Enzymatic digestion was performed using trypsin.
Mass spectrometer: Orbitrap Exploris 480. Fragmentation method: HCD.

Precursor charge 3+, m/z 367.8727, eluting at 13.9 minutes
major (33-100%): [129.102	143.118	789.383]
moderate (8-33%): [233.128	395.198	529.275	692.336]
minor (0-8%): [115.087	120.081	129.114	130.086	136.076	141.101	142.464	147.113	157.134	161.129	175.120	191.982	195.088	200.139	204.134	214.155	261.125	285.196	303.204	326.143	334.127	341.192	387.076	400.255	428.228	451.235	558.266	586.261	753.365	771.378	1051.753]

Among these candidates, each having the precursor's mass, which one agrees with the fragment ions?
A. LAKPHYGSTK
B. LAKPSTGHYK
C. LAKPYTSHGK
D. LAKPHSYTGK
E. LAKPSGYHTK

Which one? C, LAKPYTSHGK. Per candidate, the matched b and y ions number 4 for A, 4 for B, 8 for C, 5 for D and 4 for E.

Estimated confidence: near certain, 99%
Ions assigned: 147.11 = y1, 204.13 = y2, 341.19 = y3, 428.23 = y4, 529.28 = y5, 692.34 = y6, 789.38 = y7, 395.20 = y7^2+, 129.10 = y1-H2O, 130.09 = y1-NH3, 771.38 = y7-H2O, 157.13 = a2, 326.14 = TSH internal, 586.26 = PYTSH internal, 136.08 = immonium Y